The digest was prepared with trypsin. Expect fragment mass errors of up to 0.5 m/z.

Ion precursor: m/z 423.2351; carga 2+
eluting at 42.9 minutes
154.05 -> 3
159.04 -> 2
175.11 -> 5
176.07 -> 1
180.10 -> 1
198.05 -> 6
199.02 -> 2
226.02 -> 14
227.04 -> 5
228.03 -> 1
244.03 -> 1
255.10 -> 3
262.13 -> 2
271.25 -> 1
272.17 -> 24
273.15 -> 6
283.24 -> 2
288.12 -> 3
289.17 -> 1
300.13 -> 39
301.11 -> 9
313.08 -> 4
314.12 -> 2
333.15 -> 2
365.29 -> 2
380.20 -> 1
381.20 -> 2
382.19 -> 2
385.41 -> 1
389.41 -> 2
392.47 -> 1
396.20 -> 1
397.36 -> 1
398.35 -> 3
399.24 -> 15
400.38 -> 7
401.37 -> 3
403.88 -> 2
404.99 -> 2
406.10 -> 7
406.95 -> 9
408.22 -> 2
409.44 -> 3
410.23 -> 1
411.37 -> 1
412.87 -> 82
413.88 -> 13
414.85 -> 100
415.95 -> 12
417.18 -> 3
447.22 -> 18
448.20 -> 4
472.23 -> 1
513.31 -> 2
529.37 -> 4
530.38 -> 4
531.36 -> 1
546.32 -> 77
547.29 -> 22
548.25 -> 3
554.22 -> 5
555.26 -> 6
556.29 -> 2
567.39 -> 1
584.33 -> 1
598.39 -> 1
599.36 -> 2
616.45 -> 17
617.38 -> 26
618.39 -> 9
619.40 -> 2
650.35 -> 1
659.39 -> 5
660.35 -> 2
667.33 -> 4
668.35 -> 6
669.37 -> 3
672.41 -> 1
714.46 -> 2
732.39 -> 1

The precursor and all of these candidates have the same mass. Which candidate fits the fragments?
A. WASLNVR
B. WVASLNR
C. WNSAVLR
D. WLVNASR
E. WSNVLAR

Option D. b and y ions matched in the spectrum: 2 for A, 3 for B, 5 for C, 11 for D and 2 for E.

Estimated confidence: almost certain, 99%
Fragment matches: 175.11 = y1; 262.13 = y2; 272.17 = a2; 300.13 = b2; 333.15 = y3; 399.24 = b3; 447.22 = y4; 448.20 = y4 isotope; 529.37 = y5-NH3; 546.32 = y5; 547.29 = y5 isotope; 659.39 = y6; 660.35 = y6 isotope